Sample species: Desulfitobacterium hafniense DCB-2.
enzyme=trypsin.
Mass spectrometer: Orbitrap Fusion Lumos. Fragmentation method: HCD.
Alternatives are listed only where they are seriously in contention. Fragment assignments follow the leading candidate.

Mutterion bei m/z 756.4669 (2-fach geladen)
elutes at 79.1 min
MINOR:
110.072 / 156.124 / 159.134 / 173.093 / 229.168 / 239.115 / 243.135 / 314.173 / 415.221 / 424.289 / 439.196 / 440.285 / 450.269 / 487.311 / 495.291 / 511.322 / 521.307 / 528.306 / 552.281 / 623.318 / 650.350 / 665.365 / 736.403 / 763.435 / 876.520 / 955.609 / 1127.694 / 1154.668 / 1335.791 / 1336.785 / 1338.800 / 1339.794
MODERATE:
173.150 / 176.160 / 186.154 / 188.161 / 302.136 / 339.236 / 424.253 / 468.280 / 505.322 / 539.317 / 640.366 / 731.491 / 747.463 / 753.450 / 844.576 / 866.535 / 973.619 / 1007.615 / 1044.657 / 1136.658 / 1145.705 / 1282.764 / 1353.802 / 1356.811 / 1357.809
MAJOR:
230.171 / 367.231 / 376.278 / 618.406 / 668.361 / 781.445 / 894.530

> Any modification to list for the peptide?
Yes. Modification(s): a TMT 6/10/11-plex tag on the N-terminus and a TMT 6/10/11-plex tag on K9.

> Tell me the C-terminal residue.
The residue is lysine (K).

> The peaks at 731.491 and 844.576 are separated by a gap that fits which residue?
The match is leucine or isoleucine (L/I): gap 113.085, residue mass 113.084.

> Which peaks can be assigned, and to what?
376.278 (y1), 505.322 (y2), 618.406 (y3), 731.491 (y4), 844.576 (y5), 973.619 (y6), 487.311 (y6(2+)), 1044.657 (y7), 1145.705 (y8), 367.231 (b1), 468.280 (b2), 539.317 (b3), 668.361 (b4), 781.445 (b5), 894.530 (b6), 1007.615 (b7), 1136.658 (b8), 955.609 (y6-18), 1127.694 (y8-18), 450.269 (b2-18), 521.307 (b3-18), 650.350 (b4-18), 763.435 (b5-18), 876.520 (b6-18), 339.236 (a1), 440.285 (a2), 511.322 (a3), 640.366 (a4), 753.450 (a5), 866.535 (a6), 747.463 (parent-18(2+)), 173.093 (int TA), 243.135 (int EL), 302.136 (int TAE), 314.173 (int AEL), 415.221 (int TAEL), 110.072 (imm H), 230.171 (intact tag)

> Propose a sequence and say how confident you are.
[TMT6plex]-HTAELLLEK[TMT6plex]
P(correct): 99%
Lower-ranked matches: nothing close

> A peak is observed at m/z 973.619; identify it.
m/z 973.619 is due to y6, that is, the last 6 residues (ELLLEK), charge 1+.

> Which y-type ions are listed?
y1, y2, y3, y4, y5, y6, y7 and y8.

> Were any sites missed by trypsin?
None.